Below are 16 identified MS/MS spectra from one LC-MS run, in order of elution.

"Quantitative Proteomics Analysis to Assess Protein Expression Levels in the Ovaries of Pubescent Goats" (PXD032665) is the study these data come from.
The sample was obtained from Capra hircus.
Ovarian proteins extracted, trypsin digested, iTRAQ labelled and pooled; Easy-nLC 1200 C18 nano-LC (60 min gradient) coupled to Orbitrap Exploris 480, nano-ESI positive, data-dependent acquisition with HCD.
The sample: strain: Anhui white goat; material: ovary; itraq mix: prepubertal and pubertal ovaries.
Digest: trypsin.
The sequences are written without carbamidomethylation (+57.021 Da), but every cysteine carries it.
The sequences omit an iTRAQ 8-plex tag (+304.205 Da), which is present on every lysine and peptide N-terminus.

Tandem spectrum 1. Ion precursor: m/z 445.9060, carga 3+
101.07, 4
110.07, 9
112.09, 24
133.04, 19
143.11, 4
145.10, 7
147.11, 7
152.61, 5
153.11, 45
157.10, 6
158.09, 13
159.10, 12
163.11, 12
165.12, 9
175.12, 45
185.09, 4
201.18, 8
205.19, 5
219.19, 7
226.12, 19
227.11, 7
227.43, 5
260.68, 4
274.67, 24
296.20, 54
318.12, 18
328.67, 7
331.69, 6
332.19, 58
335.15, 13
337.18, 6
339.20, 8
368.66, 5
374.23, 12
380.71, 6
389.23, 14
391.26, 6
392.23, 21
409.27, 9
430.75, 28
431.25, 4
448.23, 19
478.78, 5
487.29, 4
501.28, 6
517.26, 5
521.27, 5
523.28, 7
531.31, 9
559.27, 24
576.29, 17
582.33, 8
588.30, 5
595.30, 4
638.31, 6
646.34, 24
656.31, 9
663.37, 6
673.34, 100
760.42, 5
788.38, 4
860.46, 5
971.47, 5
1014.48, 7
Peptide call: SRDPQLCR
Assignment confidence: 99%
Calculated mass: 1334.7032 Da; Explained intensity: 56%; Protein's organism: Capra hircus; Neutral mass: 1334.696 Da
Marked peaks: y5 at 673.34, b3(2+) at 332.19, y1 at 175.12, y4-NH3 at 559.27, b3-NH3 at 646.34, b2(2+) at 274.67, imm R-NH3 at 112.09, imm C(cam) at 133.04, y3 at 448.23, int. PQ at 226.12, y2-NH3 at 318.12, y4 at 576.29, y1-NH3 at 158.09, y2 at 335.15, y5-NH3 at 656.31, b2-NH3 at 531.31, int. PQL at 339.20, y5-NH3(2+) at 328.67, b3 at 663.37, b4(2+) at 380.71, b6(2+) at 501.28, y5(2+) at 337.18, b4 at 760.42, y6 at 788.38, imm Q at 101.07

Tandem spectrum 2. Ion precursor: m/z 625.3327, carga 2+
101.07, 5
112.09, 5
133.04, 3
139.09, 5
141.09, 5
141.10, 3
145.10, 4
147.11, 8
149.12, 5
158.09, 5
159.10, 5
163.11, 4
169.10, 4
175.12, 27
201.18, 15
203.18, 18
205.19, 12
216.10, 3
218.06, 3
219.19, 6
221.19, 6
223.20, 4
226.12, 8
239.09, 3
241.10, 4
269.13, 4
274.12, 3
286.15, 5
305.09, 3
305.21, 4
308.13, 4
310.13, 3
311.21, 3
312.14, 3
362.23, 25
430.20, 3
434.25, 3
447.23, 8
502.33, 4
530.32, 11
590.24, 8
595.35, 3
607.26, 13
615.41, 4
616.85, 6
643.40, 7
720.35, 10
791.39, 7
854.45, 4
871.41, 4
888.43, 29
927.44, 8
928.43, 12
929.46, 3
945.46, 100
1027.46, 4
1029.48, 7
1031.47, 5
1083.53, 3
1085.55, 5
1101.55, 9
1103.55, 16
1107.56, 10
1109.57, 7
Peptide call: GPALCGSQR
Assignment confidence: 99%
Calculated mass: 1248.6552 Da; Explained intensity: 35%; Neutral mass: 1248.651 Da
Marked peaks: y8 at 888.43, y1 at 175.12, b1 at 362.23, y5 at 607.26, b3 at 530.32, y6 at 720.35, y5-NH3 at 590.24, y4 at 447.23, b4 at 643.40, y7 at 791.39, y1-NH3 at 158.09, y2-NH3 at 286.15, imm Q at 101.07, imm R-NH3 at 112.09, a3 at 502.33, whole tag at 305.21, y8-NH3 at 871.41, imm C(cam) at 133.04, y4-NH3 at 430.20, b7-H2O at 929.46, int. CGS at 305.09

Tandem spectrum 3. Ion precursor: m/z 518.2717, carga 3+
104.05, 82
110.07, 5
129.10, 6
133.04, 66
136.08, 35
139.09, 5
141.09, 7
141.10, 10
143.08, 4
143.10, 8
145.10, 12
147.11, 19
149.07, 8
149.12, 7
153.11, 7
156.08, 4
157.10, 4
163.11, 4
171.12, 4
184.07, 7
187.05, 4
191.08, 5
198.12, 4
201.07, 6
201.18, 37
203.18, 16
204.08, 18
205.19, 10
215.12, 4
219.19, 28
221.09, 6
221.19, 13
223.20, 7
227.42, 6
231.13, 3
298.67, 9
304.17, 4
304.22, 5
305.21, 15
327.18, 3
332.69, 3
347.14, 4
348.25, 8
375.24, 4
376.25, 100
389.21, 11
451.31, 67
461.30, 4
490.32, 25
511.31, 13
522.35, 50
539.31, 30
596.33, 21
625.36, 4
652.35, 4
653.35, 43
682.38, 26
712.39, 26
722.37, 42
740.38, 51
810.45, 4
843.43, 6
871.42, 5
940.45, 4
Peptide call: AYGGSMCAK
Assignment confidence: 99%
Calculated mass: 1551.7999 Da; Explained intensity: 66%; Neutral mass: 1551.793 Da
Marked peaks: b1 at 376.25, imm M at 104.05, y1 at 451.31, imm C(cam) at 133.04, b5 at 740.38, y2 at 522.35, b4 at 653.35, b5-H2O at 722.37, imm Y at 136.08, b2 at 539.31, a5 at 712.39, y3 at 682.38, b3 at 596.33, whole tag at 305.21, a2 at 511.31, a1 at 348.25, a6 at 843.43, int. YG at 221.09, b6 at 871.42, y6-NH3 at 940.45, a4 at 625.36

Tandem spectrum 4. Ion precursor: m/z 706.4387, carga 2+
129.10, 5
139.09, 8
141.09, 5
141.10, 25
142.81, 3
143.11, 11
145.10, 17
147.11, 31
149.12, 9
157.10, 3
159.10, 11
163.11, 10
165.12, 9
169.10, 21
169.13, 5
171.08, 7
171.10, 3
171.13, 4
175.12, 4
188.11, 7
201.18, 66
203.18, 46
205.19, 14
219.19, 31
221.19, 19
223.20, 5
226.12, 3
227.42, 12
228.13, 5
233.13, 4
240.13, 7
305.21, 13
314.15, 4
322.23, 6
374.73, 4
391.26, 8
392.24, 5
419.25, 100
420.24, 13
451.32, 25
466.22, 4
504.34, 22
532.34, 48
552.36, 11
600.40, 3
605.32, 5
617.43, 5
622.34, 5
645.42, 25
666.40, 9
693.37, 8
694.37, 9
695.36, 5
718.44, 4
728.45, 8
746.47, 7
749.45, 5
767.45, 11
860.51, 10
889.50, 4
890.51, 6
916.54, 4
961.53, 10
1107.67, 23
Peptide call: NILTNTK
Assignment confidence: 95%
Calculated mass: 1410.8656 Da; Explained intensity: 37%; Neutral mass: 1410.863 Da
Marked peaks: b1 at 419.25, b2 at 532.34, y1 at 451.32, b3 at 645.42, a2 at 504.34, whole tag at 305.21, y4 at 767.45, y2 at 552.36, b5 at 860.51, y3 at 666.40, a1 at 391.26, b4-H2O at 728.45, b4 at 746.47, y4-H2O at 749.45, a3 at 617.43

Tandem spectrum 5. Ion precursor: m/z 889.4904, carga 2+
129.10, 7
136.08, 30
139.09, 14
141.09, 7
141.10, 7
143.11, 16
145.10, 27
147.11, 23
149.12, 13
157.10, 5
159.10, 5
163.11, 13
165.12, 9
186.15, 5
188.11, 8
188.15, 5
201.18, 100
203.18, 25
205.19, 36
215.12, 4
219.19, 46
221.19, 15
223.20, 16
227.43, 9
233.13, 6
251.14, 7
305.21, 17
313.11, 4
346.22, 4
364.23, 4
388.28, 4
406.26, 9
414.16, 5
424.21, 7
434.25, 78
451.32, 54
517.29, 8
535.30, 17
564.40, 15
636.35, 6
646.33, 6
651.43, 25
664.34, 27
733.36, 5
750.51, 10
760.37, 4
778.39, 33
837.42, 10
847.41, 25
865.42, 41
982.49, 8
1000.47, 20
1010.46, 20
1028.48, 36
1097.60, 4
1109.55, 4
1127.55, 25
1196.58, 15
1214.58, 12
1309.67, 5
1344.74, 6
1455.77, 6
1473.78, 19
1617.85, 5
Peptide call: ETENSYVSLK
Assignment confidence: 99%
Calculated mass: 1776.9719 Da; Explained intensity: 48%; Neutral mass: 1776.966 Da
Marked peaks: b1 at 434.25, y1 at 451.32, b5 at 865.42, b6 at 1028.48, b4 at 778.39, imm Y at 136.08, b3 at 664.34, y3 at 651.43, b5-H2O at 847.41, b7 at 1127.55, b6-H2O at 1010.46, whole tag at 305.21, b2 at 535.30, y2 at 564.40, b8 at 1214.58, a5 at 837.42, y4 at 750.51, a1 at 406.26, b2-H2O at 517.29, b3-H2O at 646.33, a3 at 636.35, y7-NH3 at 1097.60

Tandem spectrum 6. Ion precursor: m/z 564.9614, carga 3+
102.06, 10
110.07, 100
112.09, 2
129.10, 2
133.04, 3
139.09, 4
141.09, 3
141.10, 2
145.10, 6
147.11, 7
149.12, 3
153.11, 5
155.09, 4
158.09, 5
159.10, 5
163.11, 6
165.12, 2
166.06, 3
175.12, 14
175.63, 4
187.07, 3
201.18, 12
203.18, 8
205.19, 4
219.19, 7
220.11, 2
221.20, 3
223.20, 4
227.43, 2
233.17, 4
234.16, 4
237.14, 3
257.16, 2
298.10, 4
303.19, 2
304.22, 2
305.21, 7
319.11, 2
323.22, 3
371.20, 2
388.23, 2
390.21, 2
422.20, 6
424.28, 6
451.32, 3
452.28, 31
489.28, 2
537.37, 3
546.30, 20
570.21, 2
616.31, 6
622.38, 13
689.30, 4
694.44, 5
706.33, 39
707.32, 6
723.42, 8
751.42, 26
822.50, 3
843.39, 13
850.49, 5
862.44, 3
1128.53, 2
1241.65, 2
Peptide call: FLGEVHCGTNVR
Assignment confidence: 99%
Calculated mass: 1691.8720 Da; Explained intensity: 67%; Neutral mass: 1691.862 Da
Marked peaks: imm H at 110.07, y6 at 706.33, b1 at 452.28, b4 at 751.42, y5 at 546.30, y1 at 175.12, b3 at 622.38, y7 at 843.39, imm E at 102.06, a1 at 424.28, y7(2+) at 422.20, b5 at 850.49, y1-NH3 at 158.09, int. HC at 298.10, y6-NH3 at 689.30, int. VH at 237.14, a5 at 822.50, imm C(cam) at 133.04, a2 at 537.37, int. GE at 187.07, y3-NH3 at 371.20, imm R-NH3 at 112.09, y10 at 1128.53, int. CGT at 319.11, y4 at 489.28, y2-NH3 at 257.16, y3 at 388.23

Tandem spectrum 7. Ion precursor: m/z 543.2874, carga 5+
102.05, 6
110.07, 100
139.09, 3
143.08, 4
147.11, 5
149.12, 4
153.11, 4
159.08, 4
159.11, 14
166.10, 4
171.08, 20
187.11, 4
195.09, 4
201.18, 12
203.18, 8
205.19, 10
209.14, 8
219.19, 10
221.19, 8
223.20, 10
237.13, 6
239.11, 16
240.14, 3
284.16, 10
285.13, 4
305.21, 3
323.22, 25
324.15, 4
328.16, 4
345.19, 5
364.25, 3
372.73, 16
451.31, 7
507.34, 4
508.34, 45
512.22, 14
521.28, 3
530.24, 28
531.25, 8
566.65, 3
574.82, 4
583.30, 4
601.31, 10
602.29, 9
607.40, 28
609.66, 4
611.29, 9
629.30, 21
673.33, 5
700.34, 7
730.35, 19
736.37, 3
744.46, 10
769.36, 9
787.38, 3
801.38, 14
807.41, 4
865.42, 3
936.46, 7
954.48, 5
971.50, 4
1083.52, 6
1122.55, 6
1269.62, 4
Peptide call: HTFSGVASVESASGEAFHVGK
Assignment confidence: 90%
Calculated mass: 2711.4129 Da; Explained intensity: 34%; Neutral mass: 2711.401 Da
Marked peaks: imm H at 110.07, y2 at 508.34, y3 at 607.40, y4(2+) at 372.73, y4 at 744.46, y1 at 451.31, imm E at 102.05, b20-H2O(2+) at 1122.55, y8(2+) at 574.82, whole tag at 305.21

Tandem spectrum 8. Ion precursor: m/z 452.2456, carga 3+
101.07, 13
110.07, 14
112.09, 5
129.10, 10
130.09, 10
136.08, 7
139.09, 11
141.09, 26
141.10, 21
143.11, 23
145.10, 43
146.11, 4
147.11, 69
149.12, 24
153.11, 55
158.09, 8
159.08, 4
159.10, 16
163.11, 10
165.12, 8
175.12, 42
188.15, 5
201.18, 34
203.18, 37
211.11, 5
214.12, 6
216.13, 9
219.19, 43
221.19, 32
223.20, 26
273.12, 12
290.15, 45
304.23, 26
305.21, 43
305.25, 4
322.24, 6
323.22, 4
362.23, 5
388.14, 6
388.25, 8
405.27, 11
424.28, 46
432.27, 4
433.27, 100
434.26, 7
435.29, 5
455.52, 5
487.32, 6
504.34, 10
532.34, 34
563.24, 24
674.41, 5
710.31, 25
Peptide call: QVLFSADDR
Assignment confidence: 99%
Calculated mass: 1353.7195 Da; Explained intensity: 32%; Protein's organism: Capra hircus; Neutral mass: 1353.715 Da
Marked peaks: b1 at 433.27, y2 at 290.15, y1 at 175.12, b2 at 532.34, y6 at 710.31, y5 at 563.24, imm Q at 101.07, y2-NH3 at 273.12, a1 at 405.27, a2 at 504.34, y1-NH3 at 158.09, y3-NH3 at 388.14, imm R-NH3 at 112.09

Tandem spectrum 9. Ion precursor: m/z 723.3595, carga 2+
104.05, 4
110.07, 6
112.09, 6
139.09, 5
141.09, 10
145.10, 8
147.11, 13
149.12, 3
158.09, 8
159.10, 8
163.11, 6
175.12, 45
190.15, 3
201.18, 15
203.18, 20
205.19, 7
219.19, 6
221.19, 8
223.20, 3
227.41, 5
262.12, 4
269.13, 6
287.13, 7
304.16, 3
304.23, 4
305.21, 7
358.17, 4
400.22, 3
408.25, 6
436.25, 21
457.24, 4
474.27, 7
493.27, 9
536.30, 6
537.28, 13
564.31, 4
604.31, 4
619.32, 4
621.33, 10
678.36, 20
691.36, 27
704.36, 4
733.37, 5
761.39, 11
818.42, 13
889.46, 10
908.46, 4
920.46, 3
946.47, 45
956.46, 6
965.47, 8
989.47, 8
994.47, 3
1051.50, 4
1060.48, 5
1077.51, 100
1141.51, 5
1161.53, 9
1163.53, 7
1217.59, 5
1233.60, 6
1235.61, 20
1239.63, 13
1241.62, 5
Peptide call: MGAGM[Oxidation]GFGLER
Assignment confidence: 98%
Calculated mass: 1444.7110 Da; Explained intensity: 38%; Neutral mass: 1444.704 Da
Marked peaks: y1 at 175.12, y10-CH4SO at 946.47, prec-CH4SO(2+) at 691.36, b1 at 436.25, y6 at 678.36, y7-CH4SO at 761.39, b4 at 621.33, b2 at 493.27, b8-CH4SO at 965.47, y1-NH3 at 158.09, y4 at 474.27, y2-NH3 at 287.13, a1 at 408.25, imm R-NH3 at 112.09, b3 at 564.31, y4-NH3 at 457.24, y5-NH3 at 604.31, imm M at 104.05, b7-CH4SO at 908.46, y2 at 304.16, y3-NH3 at 400.22

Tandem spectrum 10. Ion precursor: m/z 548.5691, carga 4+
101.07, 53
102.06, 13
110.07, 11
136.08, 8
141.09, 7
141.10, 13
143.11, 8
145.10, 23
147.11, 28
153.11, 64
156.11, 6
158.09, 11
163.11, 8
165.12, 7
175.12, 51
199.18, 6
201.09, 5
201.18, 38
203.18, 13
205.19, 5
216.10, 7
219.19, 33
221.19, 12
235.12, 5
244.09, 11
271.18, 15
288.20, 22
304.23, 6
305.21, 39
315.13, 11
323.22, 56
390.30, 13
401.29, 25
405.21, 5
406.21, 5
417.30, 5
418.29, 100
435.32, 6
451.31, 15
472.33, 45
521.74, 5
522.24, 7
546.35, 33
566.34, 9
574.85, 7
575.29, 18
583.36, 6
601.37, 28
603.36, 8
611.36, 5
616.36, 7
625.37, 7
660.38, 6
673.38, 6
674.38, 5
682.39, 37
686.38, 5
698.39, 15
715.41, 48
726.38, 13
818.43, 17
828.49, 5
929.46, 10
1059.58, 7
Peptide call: LQVVLEHMPVGPDAILR
Assignment confidence: 90%
Calculated mass: 2190.2501 Da; Explained intensity: 38%; Neutral mass: 2190.247 Da
Marked peaks: b1 at 418.29, imm Q at 101.07, y1 at 175.12, y4 at 472.33, whole tag at 305.21, b2 at 546.35, y3 at 401.29, y2 at 288.20, y2-NH3 at 271.18, imm E at 102.06, a1 at 390.30, y1-NH3 at 158.09, imm H at 110.07

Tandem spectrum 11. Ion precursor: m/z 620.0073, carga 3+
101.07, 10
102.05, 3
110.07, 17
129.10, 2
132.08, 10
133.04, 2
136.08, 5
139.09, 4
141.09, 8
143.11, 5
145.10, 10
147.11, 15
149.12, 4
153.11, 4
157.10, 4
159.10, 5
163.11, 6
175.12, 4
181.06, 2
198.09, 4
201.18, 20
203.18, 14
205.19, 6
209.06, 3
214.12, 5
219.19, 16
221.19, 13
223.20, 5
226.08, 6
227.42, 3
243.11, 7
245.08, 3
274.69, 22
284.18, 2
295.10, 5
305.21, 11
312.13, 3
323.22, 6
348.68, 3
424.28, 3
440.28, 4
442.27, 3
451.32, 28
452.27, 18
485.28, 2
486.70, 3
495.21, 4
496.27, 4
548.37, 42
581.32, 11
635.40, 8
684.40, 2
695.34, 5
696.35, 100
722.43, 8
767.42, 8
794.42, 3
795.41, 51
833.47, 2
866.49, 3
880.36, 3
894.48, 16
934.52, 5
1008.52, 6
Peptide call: FEDVVNQSSPK
Assignment confidence: 99%
Calculated mass: 1857.0094 Da; Explained intensity: 58%; Protein's organism: Capra hircus; Neutral mass: 1857.000 Da
Marked peaks: b3 at 696.35, b4 at 795.41, y2 at 548.37, y1 at 451.32, y2(2+) at 274.69, b1 at 452.27, b5 at 894.48, whole tag at 305.21, b2 at 581.32, imm Q at 101.07, a4 at 767.42, y4 at 722.43, y3 at 635.40, int. NQ at 243.11, b6 at 1008.52, int. VN at 214.12, a1 at 424.28, int. ED at 245.08, imm E at 102.05, a5 at 866.49

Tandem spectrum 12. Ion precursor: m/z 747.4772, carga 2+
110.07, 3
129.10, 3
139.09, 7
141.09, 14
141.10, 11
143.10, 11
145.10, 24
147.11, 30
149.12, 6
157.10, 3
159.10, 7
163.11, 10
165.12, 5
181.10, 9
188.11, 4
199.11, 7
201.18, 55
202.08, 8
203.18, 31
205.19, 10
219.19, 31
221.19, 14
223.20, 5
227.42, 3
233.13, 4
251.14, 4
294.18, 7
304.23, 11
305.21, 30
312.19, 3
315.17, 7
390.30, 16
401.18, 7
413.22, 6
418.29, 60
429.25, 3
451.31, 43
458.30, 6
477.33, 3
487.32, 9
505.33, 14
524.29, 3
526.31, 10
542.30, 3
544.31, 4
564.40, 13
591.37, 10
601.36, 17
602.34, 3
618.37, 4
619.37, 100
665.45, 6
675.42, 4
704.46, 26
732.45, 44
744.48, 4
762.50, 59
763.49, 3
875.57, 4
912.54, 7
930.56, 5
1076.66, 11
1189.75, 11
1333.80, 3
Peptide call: ISNIPTIK
Assignment confidence: 99%
Calculated mass: 1492.9438 Da; Explained intensity: 58%; Neutral mass: 1492.940 Da
Marked peaks: b3 at 619.37, b1 at 418.29, y4 at 762.50, b4 at 732.45, y1 at 451.31, whole tag at 305.21, a4 at 704.46, b3-H2O at 601.36, a1 at 390.30, b2 at 505.33, y2 at 564.40, y7 at 1076.66, a3 at 591.37, int. PT-H2O at 181.10, b2-H2O at 487.32, int. SN at 202.08, int. SNI at 315.17, int. IPT-H2O at 294.18, int. PT at 199.11, b6-H2O at 912.54, y3 at 665.45, b6 at 930.56, y4-H2O at 744.48, b3-NH3 at 602.34, int. IPT at 312.19, a2 at 477.33

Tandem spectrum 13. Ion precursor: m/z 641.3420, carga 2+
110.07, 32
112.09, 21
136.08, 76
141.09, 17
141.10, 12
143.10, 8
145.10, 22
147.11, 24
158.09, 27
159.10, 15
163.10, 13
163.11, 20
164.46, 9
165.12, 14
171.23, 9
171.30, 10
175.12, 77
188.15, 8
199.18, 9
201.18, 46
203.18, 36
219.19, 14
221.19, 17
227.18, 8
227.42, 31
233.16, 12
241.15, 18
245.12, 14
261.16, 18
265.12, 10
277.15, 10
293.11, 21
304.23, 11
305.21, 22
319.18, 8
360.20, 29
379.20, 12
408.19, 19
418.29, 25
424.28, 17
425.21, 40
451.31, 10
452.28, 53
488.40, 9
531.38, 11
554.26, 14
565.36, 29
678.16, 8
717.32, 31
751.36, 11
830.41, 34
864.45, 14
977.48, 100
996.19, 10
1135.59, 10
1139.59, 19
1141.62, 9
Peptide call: FLYEYSR
Assignment confidence: 98%
Calculated mass: 1280.6708 Da; Explained intensity: 39%; Neutral mass: 1280.669 Da
Marked peaks: y1 at 175.12, imm Y at 136.08, b1 at 452.28, y3 at 425.21, y6 at 830.41, y5 at 717.32, b2 at 565.36, y1-NH3 at 158.09, whole tag at 305.21, imm R-NH3 at 112.09, y3-NH3 at 408.19, a1 at 424.28, y4 at 554.26, y2-NH3 at 245.12

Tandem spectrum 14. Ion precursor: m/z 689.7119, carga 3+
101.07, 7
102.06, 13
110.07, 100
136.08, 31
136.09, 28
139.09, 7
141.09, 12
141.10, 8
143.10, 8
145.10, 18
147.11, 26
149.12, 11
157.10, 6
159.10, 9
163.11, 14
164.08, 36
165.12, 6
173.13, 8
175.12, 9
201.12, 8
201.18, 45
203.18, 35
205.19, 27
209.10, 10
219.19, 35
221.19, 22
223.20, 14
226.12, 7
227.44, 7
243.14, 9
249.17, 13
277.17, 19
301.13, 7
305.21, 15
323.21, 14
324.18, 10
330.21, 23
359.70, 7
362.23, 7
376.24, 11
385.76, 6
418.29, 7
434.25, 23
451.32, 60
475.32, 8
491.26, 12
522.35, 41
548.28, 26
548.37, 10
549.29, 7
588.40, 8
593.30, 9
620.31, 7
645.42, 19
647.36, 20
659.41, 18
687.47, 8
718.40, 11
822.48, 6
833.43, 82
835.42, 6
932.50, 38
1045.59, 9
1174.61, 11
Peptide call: ENVADVLEAYHAK
Assignment confidence: 99%
Calculated mass: 2066.1258 Da; Explained intensity: 45%; Protein's organism: Capra hircus; Neutral mass: 2066.114 Da
Marked peaks: imm H at 110.07, b5 at 833.43, y1 at 451.32, y2 at 522.35, b6 at 932.50, imm Y at 136.08, y3(2+) at 330.21, b1 at 434.25, b3 at 647.36, y3 at 659.41, whole tag at 305.21, imm E at 102.06, b8 at 1174.61, b4 at 718.40, int. HA at 209.10, b7 at 1045.59, int. YH at 301.13, y4 at 822.48

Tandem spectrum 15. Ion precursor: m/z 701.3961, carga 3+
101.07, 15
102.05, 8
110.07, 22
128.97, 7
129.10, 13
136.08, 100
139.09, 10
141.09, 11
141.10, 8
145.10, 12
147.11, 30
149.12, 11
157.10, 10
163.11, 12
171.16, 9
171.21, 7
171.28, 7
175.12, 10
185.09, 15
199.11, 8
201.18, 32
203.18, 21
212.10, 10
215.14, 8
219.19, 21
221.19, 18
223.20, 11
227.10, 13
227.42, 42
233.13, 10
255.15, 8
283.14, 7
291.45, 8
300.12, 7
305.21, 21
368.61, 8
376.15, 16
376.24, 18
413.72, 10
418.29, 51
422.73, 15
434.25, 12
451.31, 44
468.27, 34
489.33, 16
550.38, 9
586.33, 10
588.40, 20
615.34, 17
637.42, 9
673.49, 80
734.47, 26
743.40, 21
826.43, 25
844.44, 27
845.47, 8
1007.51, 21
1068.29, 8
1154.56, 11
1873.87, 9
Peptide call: YFQTYFLTPSVK
Assignment confidence: 99%
Calculated mass: 2101.1709 Da; Explained intensity: 35%; Protein's organism: Capra hircus; Neutral mass: 2101.166 Da
Marked peaks: imm Y at 136.08, y1 at 451.31, b1 at 468.27, b4 at 844.44, y4 at 734.47, b4-H2O at 826.43, whole tag at 305.21, b5 at 1007.51, b3 at 743.40, b2 at 615.34, imm Q at 101.07, b6 at 1154.56, y2 at 550.38, y3 at 637.42

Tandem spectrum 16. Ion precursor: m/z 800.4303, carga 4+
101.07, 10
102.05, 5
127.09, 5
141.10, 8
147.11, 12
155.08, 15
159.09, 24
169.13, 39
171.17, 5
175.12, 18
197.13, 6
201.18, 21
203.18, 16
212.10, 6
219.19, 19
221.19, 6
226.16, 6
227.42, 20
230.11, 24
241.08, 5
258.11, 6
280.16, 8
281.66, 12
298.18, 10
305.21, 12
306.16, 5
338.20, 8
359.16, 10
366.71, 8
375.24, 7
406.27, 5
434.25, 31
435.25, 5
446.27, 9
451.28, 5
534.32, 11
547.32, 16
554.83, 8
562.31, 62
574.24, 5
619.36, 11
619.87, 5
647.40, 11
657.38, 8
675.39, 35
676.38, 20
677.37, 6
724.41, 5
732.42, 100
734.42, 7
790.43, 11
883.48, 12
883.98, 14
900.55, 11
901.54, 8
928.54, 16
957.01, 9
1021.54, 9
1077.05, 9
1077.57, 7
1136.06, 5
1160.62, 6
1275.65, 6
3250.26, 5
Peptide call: EQLGPVTQEFWDNLEKETASLR
Assignment confidence: 99%
Calculated mass: 3197.6818 Da; Explained intensity: 71%; Neutral mass: 3197.692 Da
Marked peaks: b4 at 732.42, b2 at 562.31, int. PV-CO at 169.13, b3 at 675.39, b1 at 434.25, int. TQ at 230.11, imm W at 159.09, y1 at 175.12, y5 at 547.32, b6 at 928.54, int. GP at 155.08, y12(2+) 13C at 883.98, whole tag at 305.21, y12(2+) at 883.48, y8(2+) at 619.36, a2 at 534.32, a3 at 647.40, y11(2+) at 790.43, int. TQE at 359.16, imm Q at 101.07, int. PVT at 298.18, y4 at 446.27, y13(2+) at 957.01, y14(2+) at 1021.54, y15-NH3(2+) at 1077.05, int. PVT-H2O at 280.16, b3-H2O at 657.38, y7(2+) at 554.83, y3 at 375.24, int. QE at 258.11, int. TQ-H2O at 212.10, int. PV at 197.13, int. GP-CO at 127.09, y16(2+) at 1136.06, a1 at 406.27, imm E at 102.05, y10-NH3(2+) at 724.41